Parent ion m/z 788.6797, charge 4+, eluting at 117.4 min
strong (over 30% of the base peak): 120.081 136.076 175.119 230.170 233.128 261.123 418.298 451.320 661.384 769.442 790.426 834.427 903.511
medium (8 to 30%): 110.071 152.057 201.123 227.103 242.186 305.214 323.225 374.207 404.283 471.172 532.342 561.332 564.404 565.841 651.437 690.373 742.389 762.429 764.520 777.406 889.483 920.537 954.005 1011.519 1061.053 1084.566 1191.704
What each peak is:
175.12	y1 +R
1191.70	y7
889.48	y12^2
954.01	y13^2 +E
1011.52	y14^2 +D
1061.05	y15^2 +V
565.84	b7^2
305.21	whole tag
Best hit: LNEELK(tmtpro)VDEETQEVLENLK(tmtpro)DR (good)
Modified residues: a TMTpro tag on K6 and a TMTpro tag on K19; Error: -0.3 ppm; Species: Homo sapiens; Stretches of unproven order: L1-K6, E10-V14, L15-D20

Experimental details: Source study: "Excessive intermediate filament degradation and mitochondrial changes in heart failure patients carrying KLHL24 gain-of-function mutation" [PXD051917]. organism=Homo sapiens. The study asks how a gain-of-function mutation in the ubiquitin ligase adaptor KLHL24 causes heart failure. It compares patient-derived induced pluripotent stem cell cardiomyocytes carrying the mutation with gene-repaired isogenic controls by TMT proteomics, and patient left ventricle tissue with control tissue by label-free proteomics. Proteins were digested with trypsin. Instrument = Orbitrap Exploris 480; fragmentation = HCD.